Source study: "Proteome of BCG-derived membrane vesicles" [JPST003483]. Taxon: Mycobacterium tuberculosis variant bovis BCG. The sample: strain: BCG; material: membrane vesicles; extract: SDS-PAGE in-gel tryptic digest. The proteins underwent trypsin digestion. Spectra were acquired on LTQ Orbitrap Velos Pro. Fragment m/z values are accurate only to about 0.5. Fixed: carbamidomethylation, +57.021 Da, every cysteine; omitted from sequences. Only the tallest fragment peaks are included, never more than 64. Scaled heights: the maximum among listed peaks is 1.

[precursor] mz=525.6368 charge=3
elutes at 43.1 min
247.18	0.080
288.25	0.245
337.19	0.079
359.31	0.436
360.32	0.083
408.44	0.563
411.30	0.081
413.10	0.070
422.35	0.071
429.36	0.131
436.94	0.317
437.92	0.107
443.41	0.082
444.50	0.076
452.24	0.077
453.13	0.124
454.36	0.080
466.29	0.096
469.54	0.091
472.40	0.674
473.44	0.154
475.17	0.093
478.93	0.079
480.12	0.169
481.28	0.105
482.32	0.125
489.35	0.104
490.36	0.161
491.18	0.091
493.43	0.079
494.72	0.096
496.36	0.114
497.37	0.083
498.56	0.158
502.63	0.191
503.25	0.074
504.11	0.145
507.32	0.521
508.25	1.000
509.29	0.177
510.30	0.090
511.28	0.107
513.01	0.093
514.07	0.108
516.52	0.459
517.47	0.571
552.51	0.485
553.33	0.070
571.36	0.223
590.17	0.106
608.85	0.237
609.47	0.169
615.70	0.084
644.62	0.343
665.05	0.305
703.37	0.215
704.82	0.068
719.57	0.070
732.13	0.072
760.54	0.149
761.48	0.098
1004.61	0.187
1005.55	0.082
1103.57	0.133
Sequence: FVVEDIGPFVLAIR (confidence 99%)
Mods: none
Calculated monoisotopic mass: 1573.8868 Da
Precursor mass error: +1.1 ppm
Bond coverage: 11 of 13
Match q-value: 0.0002
From protein: Galactan 5-O-arabinofuranosyltransferase (aftA, P9WN03)
Position in protein: 624-637
Taxon: Mycobacterium tuberculosis
Marked peaks: y4 472.40; y7++ 408.44; b10++ 552.51; y3 359.31; b12++ 644.62; y8++ 436.94; y12++ 665.05; y2 288.25; b11++ 608.85; y5 571.36; b6 703.37; b9 1004.61; y4 isotope 473.44; b7 760.54; b10 1103.57; b8++ 429.36; b4 475.17; y11++ 615.70; y3 isotope 360.32; b9 isotope 1005.55; b2 247.18; y9++ 493.43